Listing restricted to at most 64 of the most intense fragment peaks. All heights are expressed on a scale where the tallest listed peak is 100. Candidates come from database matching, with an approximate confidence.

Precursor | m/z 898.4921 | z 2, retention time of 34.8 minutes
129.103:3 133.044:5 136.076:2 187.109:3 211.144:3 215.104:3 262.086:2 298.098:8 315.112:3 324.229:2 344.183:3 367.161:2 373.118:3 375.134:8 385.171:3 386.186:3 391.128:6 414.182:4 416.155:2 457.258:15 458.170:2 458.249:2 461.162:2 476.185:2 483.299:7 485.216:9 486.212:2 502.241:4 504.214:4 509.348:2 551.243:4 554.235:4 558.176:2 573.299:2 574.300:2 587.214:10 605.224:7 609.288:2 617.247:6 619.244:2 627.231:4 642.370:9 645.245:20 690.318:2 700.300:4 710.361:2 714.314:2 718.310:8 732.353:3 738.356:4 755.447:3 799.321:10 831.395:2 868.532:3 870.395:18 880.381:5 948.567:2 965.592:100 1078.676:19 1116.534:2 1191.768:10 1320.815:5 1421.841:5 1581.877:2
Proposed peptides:
1. DVC(+57.02)TELLPLIK(+57.02)PQGR (confidence 90%)
Formula: C78H134N22O24S
Calculated monoisotopic mass: 1794.9662 Da
Mass error: +1.9 ppm
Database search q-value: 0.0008
Source protein: Carbonyl reductase [NADPH] 1 (CBR1, P16152)
Location: 120-134
Species: Homo sapiens
Precursor neutral mass: 1794.970 Da
Order not fixed by the main ion series: D1-V2, P12-R15
Explained peaks:
- y(4), 457.258
- y(5), 642.370
- y(6), 755.447
- y(7), 868.532
- y(8), 965.592
- y(8)^2, 483.299
- y(9), 1078.676
- y(10), 1191.768
- y(11), 1320.815
- y(12), 1421.841
- y(13), 1581.877
- b(2), 215.104
- b(3), 375.134
- b(4), 476.185
- b(5), 605.224
- b(6), 718.310
- b(7), 831.395
- y(8)-NH3, 948.567
- b(4)-H2O, 458.170
- b(5)-H2O, 587.214
- b(6)-H2O, 700.300
- a(2), 187.109
- a(6), 690.318
- internal-LP, 211.144
- internal-C(+57.02)T, 262.086
- internal-LLP, 324.229
- internal-TEL, 344.183
- internal-C(+57.02)TE-H2O, 373.118
- internal-C(+57.02)TE, 391.128
- internal-C(+57.02)TEL, 504.214
- internal-PLIK(+57.02), 509.348
- Imm-C(cam), 133.044

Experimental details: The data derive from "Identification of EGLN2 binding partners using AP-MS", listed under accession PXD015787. Species of origin: Homo sapiens. GST pull-down from cell lysates; proteins reduced, alkylated and trypsin-digested overnight; peptides desalted and analysed by nanoLC-MS/MS on Easy nLC 1000 coupled to Q Exactive HF. Recorded for this sample: material: cell lysate GST pull-down; extract: GST affinity purification, tryptic peptides. Enzyme used for proteolysis: trypsin. Fragmentation = HCD.